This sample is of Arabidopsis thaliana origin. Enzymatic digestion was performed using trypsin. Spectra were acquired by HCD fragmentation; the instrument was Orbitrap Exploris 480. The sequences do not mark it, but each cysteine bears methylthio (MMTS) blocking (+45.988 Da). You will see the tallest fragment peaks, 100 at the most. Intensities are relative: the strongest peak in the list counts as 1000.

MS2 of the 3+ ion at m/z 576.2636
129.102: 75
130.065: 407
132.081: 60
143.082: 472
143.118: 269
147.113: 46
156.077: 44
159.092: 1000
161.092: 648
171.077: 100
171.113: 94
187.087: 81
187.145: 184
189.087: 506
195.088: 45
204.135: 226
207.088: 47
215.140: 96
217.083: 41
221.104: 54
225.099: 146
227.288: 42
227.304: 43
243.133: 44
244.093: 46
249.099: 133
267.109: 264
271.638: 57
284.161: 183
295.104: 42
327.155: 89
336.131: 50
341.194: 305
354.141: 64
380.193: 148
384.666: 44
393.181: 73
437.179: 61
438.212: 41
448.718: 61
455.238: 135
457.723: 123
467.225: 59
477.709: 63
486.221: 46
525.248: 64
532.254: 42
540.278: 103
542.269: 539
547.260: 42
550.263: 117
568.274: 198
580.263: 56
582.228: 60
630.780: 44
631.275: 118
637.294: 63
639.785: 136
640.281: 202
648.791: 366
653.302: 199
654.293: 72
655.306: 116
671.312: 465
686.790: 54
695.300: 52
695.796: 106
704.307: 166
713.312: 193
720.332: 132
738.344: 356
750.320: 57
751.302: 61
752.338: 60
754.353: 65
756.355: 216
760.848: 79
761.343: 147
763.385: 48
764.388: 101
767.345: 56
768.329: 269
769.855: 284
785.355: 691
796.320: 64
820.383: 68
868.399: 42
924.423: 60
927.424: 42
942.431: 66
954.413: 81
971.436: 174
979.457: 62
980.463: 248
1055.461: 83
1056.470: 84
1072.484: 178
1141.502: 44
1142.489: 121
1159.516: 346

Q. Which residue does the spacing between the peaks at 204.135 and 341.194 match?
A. Measured gap 137.059 versus residue mass 137.059: a match to histidine (H).

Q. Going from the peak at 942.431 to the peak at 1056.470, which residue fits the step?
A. The gap amounts to 114.039; the matching residue is asparagine (N) at residue mass 114.043.

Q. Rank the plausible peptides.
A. STIEHSTWNESNHGK (confidence 99%)

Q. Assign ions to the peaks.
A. 147.113 is y(1), 204.135 is y(2), 341.194 is y(3), 455.238 is y(4), 542.269 is y(5), 271.638 is y(5)(2+), 671.312 is y(6), 785.355 is y(7), 393.181 is y(7)(2+), 971.436 is y(8), 486.221 is y(8)(2+), 1072.484 is y(9), 1159.516 is y(10), 580.263 is y(10)(2+), 648.791 is y(11)(2+), 713.312 is y(12)(2+), 769.855 is y(13)(2+), 820.383 is y(14)(2+), 189.087 is b(2), 568.274 is b(5), 655.306 is b(6), 756.355 is b(7), 942.431 is b(8), 1056.470 is b(9), 129.102 is y(1)-H2O, 438.212 is y(4)-NH3, 525.248 is y(5)-NH3, 653.302 is y(6)-H2O, 327.155 is y(6)-H2O(2+), 767.345 is y(7)-H2O, 768.329 is y(7)-NH3, 384.666 is y(7)-NH3(2+), 954.413 is y(8)-NH3, 477.709 is y(8)-NH3(2+), 1055.461 is y(9)-NH3, 1141.502 is y(10)-H2O, 1142.489 is y(10)-NH3, 639.785 is y(11)-H2O(2+), 640.281 is y(11)-NH3(2+), 704.307 is y(12)-H2O(2+), 760.848 is y(13)-H2O(2+), 761.343 is y(13)-NH3(2+), 171.077 is b(2)-H2O, 284.161 is b(3)-H2O, 550.263 is b(5)-H2O, 637.294 is b(6)-H2O, 738.344 is b(7)-H2O, 924.423 is b(8)-H2O, 161.092 is a(2), 540.278 is a(5), 187.145 is internal TI-CO, 195.088 is internal HG, 207.088 is internal HS-H2O, 215.140 is internal TI, 217.083 is internal ES, 225.099 is internal HS, 243.133 is internal IE, 244.093 is internal NE, 249.099 is internal EH-H2O, 267.109 is internal EH, 336.131 is internal EHS-H2O, 354.141 is internal EHS, 380.193 is internal IEH, 467.225 is internal IEHS, 159.092 is immonium W

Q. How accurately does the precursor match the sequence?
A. Calc. m/z 576.2642, error -1.0 ppm.

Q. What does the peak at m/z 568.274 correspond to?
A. You are looking at b(5) at m/z 568.274, which corresponds to the first 5 residues (STIEH), charge 1+.

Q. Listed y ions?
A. y1, y2, y3, y4, y5, y6, y7, y8, y9, y10, y11, y12, y13 and y14.

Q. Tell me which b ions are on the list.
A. b2, b5, b6, b7, b8 and b9.